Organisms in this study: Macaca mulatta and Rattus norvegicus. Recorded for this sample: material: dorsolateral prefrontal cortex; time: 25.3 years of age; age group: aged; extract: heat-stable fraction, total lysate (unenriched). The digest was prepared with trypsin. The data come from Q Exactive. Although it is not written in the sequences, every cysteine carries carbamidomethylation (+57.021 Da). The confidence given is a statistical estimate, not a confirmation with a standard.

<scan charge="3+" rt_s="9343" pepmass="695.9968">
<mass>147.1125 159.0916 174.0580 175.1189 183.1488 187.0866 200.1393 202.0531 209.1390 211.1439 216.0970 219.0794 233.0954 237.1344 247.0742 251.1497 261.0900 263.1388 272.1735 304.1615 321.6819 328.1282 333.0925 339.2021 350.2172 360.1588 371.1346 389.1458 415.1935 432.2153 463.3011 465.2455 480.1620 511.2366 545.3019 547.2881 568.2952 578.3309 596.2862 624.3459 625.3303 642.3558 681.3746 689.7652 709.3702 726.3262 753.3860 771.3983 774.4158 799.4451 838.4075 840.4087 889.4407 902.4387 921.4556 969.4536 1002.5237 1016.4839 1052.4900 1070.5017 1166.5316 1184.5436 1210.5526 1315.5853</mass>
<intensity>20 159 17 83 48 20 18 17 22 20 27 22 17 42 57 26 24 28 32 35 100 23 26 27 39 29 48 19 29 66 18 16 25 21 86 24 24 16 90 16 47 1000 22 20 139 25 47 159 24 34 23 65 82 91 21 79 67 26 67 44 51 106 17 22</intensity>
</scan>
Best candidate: MDIVHLMETNMEPLQER [0.99]
Mods: none; Formula: C87H144N24O29S3; Monoisotopic mass: 2084.9693 Da; Intensity explained: 79%; Backbone bonds with an ion: 14 of 16
Fragment ions:
- 175.1189: y1
- 183.1488: internal PL-CO
- 209.1390: internal VH-CO
- 211.1439: internal PL
- 216.0970: internal TN
- 219.0794: a2
- 233.0954: internal ME-CO
- 237.1344: internal VH
- 247.0742: b2
- 251.1497: internal HL
- 261.0900: internal ME
- 304.1615: y2
- 321.6819: y5++
- 339.2021: internal PLQ
- 350.2172: internal IVH
- 360.1588: b3
- 415.1935: y3-NH3
- 432.2153: y3
- 463.3011: internal IVHL
- 465.2455: internal DIVH
- 511.2366: internal HLME
- 545.3019: y4
- 568.2952: a5
- 596.2862: b5
- 624.3459: y5-H2O
- 625.3303: y5-NH3
- 642.3558: y5
- 681.3746: a6
- 709.3702: b6
- 753.3860: y6-H2O
- 771.3983: y6
- 840.4087: b7
- 902.4387: y7
- 969.4536: b8
- 1016.4839: y8
- 1052.4900: b9-H2O
- 1070.5017: b9
- 1166.5316: b10-H2O
- 1184.5436: b10
- 1315.5853: b11